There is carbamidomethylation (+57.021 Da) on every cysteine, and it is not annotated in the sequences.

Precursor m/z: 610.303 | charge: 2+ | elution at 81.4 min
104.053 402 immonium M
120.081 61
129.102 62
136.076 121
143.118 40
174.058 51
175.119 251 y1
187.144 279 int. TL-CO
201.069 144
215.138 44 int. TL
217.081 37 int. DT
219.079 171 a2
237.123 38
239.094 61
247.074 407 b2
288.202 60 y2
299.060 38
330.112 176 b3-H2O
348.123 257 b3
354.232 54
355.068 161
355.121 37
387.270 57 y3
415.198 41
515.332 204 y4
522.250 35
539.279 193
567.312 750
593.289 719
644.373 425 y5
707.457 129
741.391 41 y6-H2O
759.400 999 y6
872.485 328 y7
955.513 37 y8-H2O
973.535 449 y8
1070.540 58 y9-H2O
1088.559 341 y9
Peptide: MDTLDEQVIR [very strong]
PTMs: none; Explained intensity: 65%; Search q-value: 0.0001; Source protein: Translocase of chloroplast (SHCRBa_230_N09_R_230, A0A059Q197); Protein positions: 132-141; Observed mass: 1218.591 Da

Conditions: Proteins were digested with trypsin. For these measurements the instrument was Q Exactive.